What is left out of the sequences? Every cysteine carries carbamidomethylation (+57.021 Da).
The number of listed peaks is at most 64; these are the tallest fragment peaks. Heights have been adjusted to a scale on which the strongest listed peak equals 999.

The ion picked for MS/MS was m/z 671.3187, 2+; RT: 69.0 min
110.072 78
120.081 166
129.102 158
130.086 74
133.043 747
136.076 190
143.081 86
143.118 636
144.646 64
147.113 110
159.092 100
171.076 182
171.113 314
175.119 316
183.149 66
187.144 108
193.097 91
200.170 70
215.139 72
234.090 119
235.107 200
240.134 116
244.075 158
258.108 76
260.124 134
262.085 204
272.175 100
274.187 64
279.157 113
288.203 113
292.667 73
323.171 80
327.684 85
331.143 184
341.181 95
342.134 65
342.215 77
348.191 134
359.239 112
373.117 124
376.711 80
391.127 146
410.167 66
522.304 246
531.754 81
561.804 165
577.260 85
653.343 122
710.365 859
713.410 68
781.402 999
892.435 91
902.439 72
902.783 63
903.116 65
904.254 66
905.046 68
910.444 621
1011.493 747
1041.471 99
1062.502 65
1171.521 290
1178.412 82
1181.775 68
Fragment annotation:
175.119,y1
288.203,y2
359.239,y3
522.304,y4
653.343,y5
710.365,y6
781.402,y7
910.444,y8
1011.493,y9
1171.521,y10
171.113,b2
331.143,b3
342.215,y3-NH3
892.435,y8-H2O
577.260,y10-H2O^2
143.118,a2
234.090,int(CT-CO)
235.107,int(YA)
244.075,int(CT-H2O)
258.108,int(EAG)
262.085,int(CT)
348.191,int(YAL)
373.117,int(CTE-H2O)
391.127,int(CTE)
133.043,imm. C(cam)
136.076,imm. Y
Rank 1: GICTEAGMYALR
Probability correct: 99%
Modifications: only the fixed ones | Elemental formula: C56H92N16O18S2 | Calculated mass: 1340.6217 Da | Error: +0.9 ppm | Explained intensity: 70% | Backbone bonds with an ion: 10 of 11 | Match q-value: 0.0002 | Species: Phaffia rhodozyma | Observed mass: 1340.623 Da

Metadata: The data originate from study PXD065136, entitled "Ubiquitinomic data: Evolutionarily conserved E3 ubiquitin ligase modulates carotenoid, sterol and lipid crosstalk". Species sampled: Phaffia rhodozyma. Sample details: strain: CBS 6938; genotype: wild type; material: cells; time: 12 h culture; extract: K-ε-GG ubiquitin remnant peptide enrichment. Proteins were subjected to digestion with trypsin. Fragmentation was carried out by HCD, with Q Exactive HF-X as the instrument.